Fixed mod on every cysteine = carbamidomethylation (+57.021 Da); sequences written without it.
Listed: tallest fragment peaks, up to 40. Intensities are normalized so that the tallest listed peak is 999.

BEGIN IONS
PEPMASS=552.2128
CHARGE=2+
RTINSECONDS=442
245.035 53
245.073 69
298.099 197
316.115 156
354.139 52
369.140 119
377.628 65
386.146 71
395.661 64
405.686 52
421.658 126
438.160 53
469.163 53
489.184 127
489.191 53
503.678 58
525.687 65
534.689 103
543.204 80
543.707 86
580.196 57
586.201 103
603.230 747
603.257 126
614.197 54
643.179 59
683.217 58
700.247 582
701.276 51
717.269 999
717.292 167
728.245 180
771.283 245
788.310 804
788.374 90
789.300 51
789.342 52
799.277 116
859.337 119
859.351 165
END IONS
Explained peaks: {"717.269": "y(5)", "788.310": "y(6)", "603.230": "y(4)", "700.247": "y(5)-NH3", "771.283": "y(6)-NH3", "298.099": "b(3)-H2O", "859.351": "y(7)", "316.115": "b(3)", "489.184": "y(3)", "421.658": "y(7)-NH3 2+", "369.140": "b(4)-H2O", "586.201": "y(4)-NH3", "543.707": "p-NH3 2+", "543.204": "p-H2O 2+", "386.146": "y(6)-NH3 2+", "245.073": "b(2)"}
Sequence: EDAANNY(+79.97)AR
Chance of being right: 0.99
Mass error: +2.7 ppm; Share of listed intensity explained: 72%; Neutral mass: 1102.411 Da; Stretches of unproven order: E1-D2, Y7-R9

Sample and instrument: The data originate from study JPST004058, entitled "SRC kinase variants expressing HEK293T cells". The sample was taken from Homo sapiens. The sample: strain: HEK293T; material: cell lysate; extract: TiO2 phosphopeptide enrichment. Protein cleavage by trypsin.